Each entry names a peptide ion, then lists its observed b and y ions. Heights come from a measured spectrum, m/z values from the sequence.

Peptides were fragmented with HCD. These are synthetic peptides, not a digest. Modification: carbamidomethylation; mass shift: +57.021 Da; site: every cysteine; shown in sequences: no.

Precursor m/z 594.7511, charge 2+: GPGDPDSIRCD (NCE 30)
'155.081': 15 = b2
'212.103': 14 = b3
'294.075': 2 = y2
'327.130': 65 = b4
'424.183': 1 = b5
'431.690': 17 = y7++
'450.177': 6 = y3
'528.232': 2 = b10++
'539.210': 2 = b6
'563.261': 2 = y4
'566.240': 12 = y10++
'650.293': 13 = y5
'765.320': 6 = y6
'862.372': 100 = y7
'977.399': 5 = y8
'1034.421': 14 = y9

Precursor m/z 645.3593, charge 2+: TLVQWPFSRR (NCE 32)
'175.119': 60 = y1
'215.139': 100 = b2
'314.207': 40 = b3
'442.266': 20 = b4
'488.759': 20 = y7++
'538.293': 60 = y8++
'662.373': 60 = y5
'959.499': 40 = b8

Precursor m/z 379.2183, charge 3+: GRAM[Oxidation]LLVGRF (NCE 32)
'166.086': 13 = y1
'214.130': 7 = b2
'216.605': 10 = b4++
'239.642': 2 = y4++
'273.147': 2 = b5++
'285.167': 14 = b3
'322.187': 3 = y2
'379.209': 48 = y3
'432.202': 46 = b4
'478.277': 100 = y4
'545.286': 41 = b5
'591.361': 16 = y5
'658.370': 6 = b6
'704.445': 2 = y6

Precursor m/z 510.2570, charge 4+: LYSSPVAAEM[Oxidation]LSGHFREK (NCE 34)
'147.113': 27 = y1
'276.155': 4 = y2
'277.155': 31 = b2
'358.696': 4 = y5++
'364.187': 7 = b3
'387.206': 8 = y6++
'430.722': 17 = y7++
'432.257': 14 = y3
'440.884': 3 = y11+++
'451.219': 25 = b4
'487.264': 23 = y8++
'529.936': 12 = y14+++
'548.271': 24 = b5
'560.782': 35 = y9++
'579.325': 24 = y4
'625.303': 36 = y10++
'660.822': 58 = y11++
'696.340': 100 = y12++
'716.384': 19 = y5
'718.377': 6 = b7
'745.875': 16 = y13++
'773.405': 34 = y6
'794.401': 11 = y14++
'860.437': 52 = y7
'973.521': 21 = y8

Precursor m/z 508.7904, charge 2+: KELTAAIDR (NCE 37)
'175.119': 55 = y1
'258.145': 10 = b2
'290.146': 6 = y2
'371.229': 6 = b3
'403.230': 6 = y3
'474.267': 19 = y4
'545.304': 34 = y5
'614.351': 2 = b6
'646.352': 70 = y6
'759.436': 100 = y7
'888.479': 71 = y8

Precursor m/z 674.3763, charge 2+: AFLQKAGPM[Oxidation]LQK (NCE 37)
'147.113': 16 = y1
'219.113': 100 = b2
'275.171': 13 = y2
'332.197': 23 = b3
'388.255': 12 = y3
'444.752': 4 = y8++
'460.255': 5 = b4
'535.291': 1 = y4
'565.324': 5 = y10++
'588.350': 4 = b5
'632.344': 10 = y5
'638.858': 1 = y11++
'659.388': 9 = b6
'689.365': 24 = y6
'716.409': 6 = b7
'760.402': 29 = y7
'888.497': 18 = y8
'960.497': 1 = b9
'1016.556': 4 = y9
'1129.640': 3 = y10

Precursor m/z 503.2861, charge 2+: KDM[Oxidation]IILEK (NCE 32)
'147.113': 100 = y1
'244.129': 15 = b2
'276.155': 47 = y2
'309.170': 4 = b5++
'389.239': 47 = y3
'391.165': 9 = b3
'502.324': 25 = y4
'504.249': 30 = b4
'615.408': 18 = y5
'617.333': 62 = b5
'730.417': 39 = b6
'762.443': 16 = y6
'859.459': 23 = b7
'877.470': 52 = y7

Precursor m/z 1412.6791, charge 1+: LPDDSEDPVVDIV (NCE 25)
'346.197': 5 = y3
'528.230': 6 = b5
'641.387': 60 = y6
'657.273': 16 = b6
'756.414': 7 = y7
'772.300': 100 = b7
'968.421': 60 = b9
'1067.489': 86 = b10
'1182.516': 77 = b11
'1295.600': 69 = b12
'1299.595': 8 = y12

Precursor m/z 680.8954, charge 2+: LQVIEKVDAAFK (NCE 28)
'147.113': 15 = y1
'242.150': 100 = b2
'294.181': 17 = y2
'341.218': 46 = b3
'365.218': 5 = y3
'436.255': 18 = y4
'454.248': 2 = y8++
'454.302': 6 = b4
'510.790': 7 = y9++
'534.308': 2 = b10++
'551.282': 10 = y5
'560.324': 43 = y10++
'583.345': 5 = b5
'624.353': 23 = y11++
'650.351': 16 = y6
'711.440': 2 = b6
'778.446': 23 = y7
'810.508': 5 = b7
'907.488': 46 = y8
'925.535': 9 = b8
'996.572': 3 = b9
'1020.572': 63 = y9
'1067.609': 10 = b10
'1119.641': 69 = y10
'1214.678': 4 = b11
'1247.699': 1 = y11

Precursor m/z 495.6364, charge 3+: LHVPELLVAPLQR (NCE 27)
'175.119': 3 = y1
'251.150': 6 = b2
'257.161': 45 = y4++
'292.679': 15 = y5++
'303.178': 3 = y2
'342.214': 3 = y6++
'345.203': 5 = b6++
'350.219': 19 = b3
'401.745': 21 = b7++
'416.262': 6 = y3
'451.279': 9 = b8++
'513.314': 100 = y4
'576.314': 12 = b5
'584.352': 63 = y5
'683.420': 46 = y6
'689.398': 53 = b6
'796.504': 4 = y7
'802.482': 65 = b7
'901.551': 13 = b8
'972.588': 3 = b9

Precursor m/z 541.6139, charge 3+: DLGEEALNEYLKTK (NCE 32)
'147.113': 9 = y1
'229.118': 33 = b2
'248.160': 22 = y2
'286.140': 7 = b3
'376.255': 19 = y3
'448.248': 6 = y7++
'489.340': 12 = y4
'504.790': 8 = y8++
'540.308': 19 = y9++
'604.830': 23 = y10++
'615.262': 2 = b6
'652.403': 20 = y5
'669.351': 8 = y11++
'697.862': 100 = y12++
'781.445': 16 = y6
'895.488': 47 = y7
'1008.572': 25 = y8
'1079.609': 17 = y9
'1208.652': 8 = y10

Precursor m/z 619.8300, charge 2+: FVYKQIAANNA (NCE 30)
'204.098': 62 = y2
'247.144': 100 = b2
'318.141': 22 = y3
'389.178': 8 = y4
'410.207': 10 = b3
'425.745': 7 = b7++
'460.215': 13 = y5
'461.263': 6 = b8++
'518.285': 14 = b9++
'538.302': 7 = b4
'575.306': 12 = b10++
'666.361': 26 = b5
'701.358': 5 = y7
'779.445': 47 = b6
'829.453': 10 = y8
'850.482': 47 = b7
'921.519': 37 = b8
'992.516': 39 = y9
'1035.562': 18 = b9

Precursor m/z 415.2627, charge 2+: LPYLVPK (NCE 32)
'147.113': 12 = y1
'211.144': 6 = b2
'244.166': 100 = y2
'343.234': 16 = y3
'358.721': 61 = y6++
'374.207': 70 = b3
'456.318': 16 = y4
'487.292': 4 = b4
'586.360': 2 = b5
'619.381': 26 = y5
'716.434': 17 = y6